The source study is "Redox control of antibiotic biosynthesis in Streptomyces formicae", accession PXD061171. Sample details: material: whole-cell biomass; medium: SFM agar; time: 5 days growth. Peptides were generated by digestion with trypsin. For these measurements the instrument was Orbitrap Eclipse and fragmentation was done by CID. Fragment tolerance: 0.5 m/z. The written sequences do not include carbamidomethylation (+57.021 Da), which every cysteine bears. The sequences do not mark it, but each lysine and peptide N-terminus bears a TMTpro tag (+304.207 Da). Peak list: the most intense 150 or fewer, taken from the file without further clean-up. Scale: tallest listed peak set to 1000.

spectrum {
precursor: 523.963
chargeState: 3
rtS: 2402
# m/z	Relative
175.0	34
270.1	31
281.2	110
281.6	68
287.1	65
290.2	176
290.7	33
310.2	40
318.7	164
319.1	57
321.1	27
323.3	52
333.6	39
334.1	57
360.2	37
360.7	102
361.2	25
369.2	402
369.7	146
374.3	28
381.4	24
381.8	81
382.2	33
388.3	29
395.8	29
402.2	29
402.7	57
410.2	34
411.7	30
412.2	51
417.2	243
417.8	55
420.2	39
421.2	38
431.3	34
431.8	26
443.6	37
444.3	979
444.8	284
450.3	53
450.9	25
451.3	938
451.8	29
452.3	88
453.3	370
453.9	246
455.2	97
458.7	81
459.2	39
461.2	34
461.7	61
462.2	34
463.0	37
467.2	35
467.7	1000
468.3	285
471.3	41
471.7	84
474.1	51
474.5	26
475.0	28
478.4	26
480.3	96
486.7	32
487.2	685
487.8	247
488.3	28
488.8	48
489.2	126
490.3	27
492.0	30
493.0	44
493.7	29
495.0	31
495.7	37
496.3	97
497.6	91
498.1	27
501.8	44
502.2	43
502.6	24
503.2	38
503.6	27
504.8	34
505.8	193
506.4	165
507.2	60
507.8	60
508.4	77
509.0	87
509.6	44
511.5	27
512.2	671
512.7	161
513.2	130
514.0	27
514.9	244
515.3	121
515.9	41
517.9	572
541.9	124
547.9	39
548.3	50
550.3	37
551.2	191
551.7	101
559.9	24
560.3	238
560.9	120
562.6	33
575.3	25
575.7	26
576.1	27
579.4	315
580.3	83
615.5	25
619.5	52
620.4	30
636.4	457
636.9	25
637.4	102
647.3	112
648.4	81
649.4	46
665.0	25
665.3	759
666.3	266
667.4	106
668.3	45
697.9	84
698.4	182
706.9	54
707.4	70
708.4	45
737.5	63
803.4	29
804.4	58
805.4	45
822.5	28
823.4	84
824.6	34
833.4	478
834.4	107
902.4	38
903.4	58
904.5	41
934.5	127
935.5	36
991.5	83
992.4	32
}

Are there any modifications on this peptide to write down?
No, none to report.

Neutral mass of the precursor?
By the relation M = (m/z − 1.00728) × 3, M is 1568.867 Da.

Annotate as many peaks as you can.
451.3 y1
579.4 y2
290.2 y2++
636.4 y3
318.7 y3++
737.5 y4
369.2 y4++
453.3 y6++
550.3 b3
665.3 b4
381.8 b5++
833.4 b6
417.2 b6++
934.5 b7
467.7 b7++
991.5 b8
496.3 b8++
560.3 b9++
647.3 b4-H2O
458.7 b7-H2O++
487.2 b8-H2O++
517.9 parent-H2O+++
580.3 y2 isotope
666.3 b4 isotope
834.4 b6 isotope
935.5 b7 isotope
992.4 b8 isotope

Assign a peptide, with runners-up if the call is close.
GSTDPATGQK (firm, 99%)

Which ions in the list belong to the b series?
b3, b4, b5, b6, b7, b8 and b9.

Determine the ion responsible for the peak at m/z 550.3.
The m/z 550.3 peak is b3, meaning the first 3 residues (GST), charge 1+.

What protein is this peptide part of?
Superoxide dismutase, Ni (KY5_5396c, A0A291QFZ9), residues 104 to 113.